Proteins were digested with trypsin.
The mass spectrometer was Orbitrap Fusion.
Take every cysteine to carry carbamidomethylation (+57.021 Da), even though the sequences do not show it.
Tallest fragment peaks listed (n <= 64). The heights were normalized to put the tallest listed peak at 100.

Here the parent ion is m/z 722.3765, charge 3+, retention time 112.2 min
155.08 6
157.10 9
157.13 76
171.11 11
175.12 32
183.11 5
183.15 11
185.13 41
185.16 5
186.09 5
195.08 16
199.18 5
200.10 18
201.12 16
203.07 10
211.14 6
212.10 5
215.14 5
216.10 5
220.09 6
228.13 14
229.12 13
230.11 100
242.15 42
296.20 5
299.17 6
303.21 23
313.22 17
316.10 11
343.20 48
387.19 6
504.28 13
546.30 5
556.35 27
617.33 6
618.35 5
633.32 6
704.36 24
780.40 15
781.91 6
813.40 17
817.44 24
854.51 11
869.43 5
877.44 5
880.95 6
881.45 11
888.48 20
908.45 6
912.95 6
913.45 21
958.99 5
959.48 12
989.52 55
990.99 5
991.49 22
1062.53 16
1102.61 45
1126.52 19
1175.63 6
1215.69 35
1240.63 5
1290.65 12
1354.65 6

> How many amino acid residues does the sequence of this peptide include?
Residue count: 20.

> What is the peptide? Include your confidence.
AIGVAQSALDIAM(+15.99)QYAQDRK
Confidence in the match: fairly high, 90%
Next best: none in contention

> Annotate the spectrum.
157.13 → a2
185.13 → b2
228.13 → internal GVA
242.15 → b3
299.17 → internal VAQ
303.21 → y2
387.19 → internal SALD
546.30 → y4
617.33 → y5
780.40 → y6
813.40 → y14++
877.44 → y15++
880.95 → y16-CH4SO++
881.45 → y16-CH4SO++ 13C
908.45 → y7
912.95 → y16++
958.99 → y18-CH4SO++
990.99 → y18++
991.49 → y8-CH4SO
1062.53 → y9-CH4SO
1126.52 → y9
1240.63 → b13-NH3
1290.65 → y11-CH4SO
1354.65 → y11
Likely co-fragmented peptide: TQIITALAEISER, charge 2, m/z 722.90; its peaks: y1 175.12, b2 230.11, b3 343.20, y4 504.28, y5 633.32, y6 704.36, y7 817.44, y8 888.48, y9 989.52, y10 1102.61, y11 1215.69